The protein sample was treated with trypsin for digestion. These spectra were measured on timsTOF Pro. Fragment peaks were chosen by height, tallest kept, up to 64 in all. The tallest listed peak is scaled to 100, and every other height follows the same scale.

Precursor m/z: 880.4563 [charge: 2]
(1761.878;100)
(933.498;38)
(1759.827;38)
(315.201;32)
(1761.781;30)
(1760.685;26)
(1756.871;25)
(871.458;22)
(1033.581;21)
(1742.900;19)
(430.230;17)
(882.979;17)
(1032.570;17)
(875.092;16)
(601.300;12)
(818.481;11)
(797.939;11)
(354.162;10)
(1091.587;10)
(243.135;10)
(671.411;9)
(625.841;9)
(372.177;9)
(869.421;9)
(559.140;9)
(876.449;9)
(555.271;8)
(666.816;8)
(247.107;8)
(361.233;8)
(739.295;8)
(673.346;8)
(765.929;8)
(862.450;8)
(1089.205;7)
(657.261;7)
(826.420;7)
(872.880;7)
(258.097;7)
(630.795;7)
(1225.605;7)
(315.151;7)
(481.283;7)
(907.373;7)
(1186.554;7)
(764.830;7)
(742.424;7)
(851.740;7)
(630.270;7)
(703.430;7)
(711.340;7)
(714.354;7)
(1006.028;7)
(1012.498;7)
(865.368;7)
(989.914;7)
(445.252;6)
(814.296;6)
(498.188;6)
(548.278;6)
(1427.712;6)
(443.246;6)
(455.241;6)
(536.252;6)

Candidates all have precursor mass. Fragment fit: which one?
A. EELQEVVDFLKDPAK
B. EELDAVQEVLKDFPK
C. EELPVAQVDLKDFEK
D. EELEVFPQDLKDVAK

The answer is A.

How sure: 99%
Fragment assignments: y3 = 315.20; b3-H2O = 354.16; b3 = 372.18; y4 = 430.23; y6 = 671.41; b12-H2O^2 = 714.35; y13-H2O^2 = 742.42; y7 = 818.48; precursor-H2O^2 = 871.46; y8 = 933.50; y9 = 1032.57; y9 iso1 = 1033.58; b12-H2O = 1427.71